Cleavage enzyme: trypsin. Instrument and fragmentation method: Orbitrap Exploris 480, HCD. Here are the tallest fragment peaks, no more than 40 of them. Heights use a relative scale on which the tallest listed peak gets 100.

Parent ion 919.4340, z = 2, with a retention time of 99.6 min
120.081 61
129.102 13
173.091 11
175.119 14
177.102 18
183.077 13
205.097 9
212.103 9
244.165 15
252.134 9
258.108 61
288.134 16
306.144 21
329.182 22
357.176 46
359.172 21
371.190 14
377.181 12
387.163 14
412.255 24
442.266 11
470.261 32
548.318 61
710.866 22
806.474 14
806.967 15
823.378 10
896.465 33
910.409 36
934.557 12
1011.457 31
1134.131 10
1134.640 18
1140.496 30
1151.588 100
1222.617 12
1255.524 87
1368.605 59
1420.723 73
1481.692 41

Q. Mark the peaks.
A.
m/z 175.119: y1
m/z 258.108: b3
m/z 329.182: a4
m/z 357.176: b4
m/z 442.266: a5
m/z 470.261: b5
m/z 548.318: y4
m/z 823.378: y6
m/z 910.409: y7
m/z 1011.457: y8
m/z 1140.496: y9
m/z 1255.524: y10
m/z 1368.605: y11
m/z 1481.692: y12

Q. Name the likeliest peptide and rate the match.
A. ADAVLLDETSC[Carbamidomethyl]DPLYR - confident, 99%
Likely also present: FASLPTAPSAPPVMEPAR (2+, m/z 919.98): b3 306.144, y8 896.465, y11 1151.588, y12 1222.617, y14 1420.723